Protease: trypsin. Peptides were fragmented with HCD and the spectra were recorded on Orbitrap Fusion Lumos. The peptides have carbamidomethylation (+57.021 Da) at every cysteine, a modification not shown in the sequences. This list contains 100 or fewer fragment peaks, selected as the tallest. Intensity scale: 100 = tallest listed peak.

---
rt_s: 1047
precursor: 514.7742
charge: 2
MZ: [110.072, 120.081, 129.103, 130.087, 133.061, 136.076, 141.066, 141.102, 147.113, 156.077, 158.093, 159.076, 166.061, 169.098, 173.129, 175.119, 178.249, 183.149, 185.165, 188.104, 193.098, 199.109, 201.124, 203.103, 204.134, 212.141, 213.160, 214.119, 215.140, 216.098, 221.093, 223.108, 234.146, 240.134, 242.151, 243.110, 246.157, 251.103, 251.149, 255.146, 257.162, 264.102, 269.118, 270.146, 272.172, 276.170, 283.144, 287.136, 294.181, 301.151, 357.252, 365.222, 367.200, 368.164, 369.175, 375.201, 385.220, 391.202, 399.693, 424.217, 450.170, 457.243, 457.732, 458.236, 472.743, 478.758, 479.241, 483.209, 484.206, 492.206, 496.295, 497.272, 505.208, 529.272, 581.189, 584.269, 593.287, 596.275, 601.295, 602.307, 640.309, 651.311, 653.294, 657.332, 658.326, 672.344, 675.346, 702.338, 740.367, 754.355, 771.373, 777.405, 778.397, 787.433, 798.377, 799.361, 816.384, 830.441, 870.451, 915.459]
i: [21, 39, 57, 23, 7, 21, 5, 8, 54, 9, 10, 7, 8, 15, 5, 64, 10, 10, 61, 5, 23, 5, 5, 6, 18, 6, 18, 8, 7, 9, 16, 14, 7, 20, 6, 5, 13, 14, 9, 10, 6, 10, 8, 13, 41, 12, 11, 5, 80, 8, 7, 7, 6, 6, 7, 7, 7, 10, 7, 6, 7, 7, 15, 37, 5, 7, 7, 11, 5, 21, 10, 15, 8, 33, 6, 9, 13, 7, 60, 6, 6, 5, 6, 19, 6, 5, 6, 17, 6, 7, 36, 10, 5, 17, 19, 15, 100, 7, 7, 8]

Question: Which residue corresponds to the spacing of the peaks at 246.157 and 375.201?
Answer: It works out to 129.044, which fits glutamate (E) (residue mass 129.043).

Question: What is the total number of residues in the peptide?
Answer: 9 residues in total.

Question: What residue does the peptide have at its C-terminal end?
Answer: R = arginine.

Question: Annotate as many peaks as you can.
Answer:
y1 +R 175.119
y2 +A 246.157
y3 +E 375.201
y5 +PE 601.295
y5²⁺ 301.151
y6 +T 702.338
y7 +N 816.384
y8 +V 915.459
y8²⁺ 458.236
b2 +LV 213.160
y1-NH3 158.093
y5-NH3 584.269
y7-H2O 798.377
y7-NH3 799.361
y7-H2O²⁺ 399.693
a2 185.165

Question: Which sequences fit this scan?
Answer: LVNTPEEAR [0.99]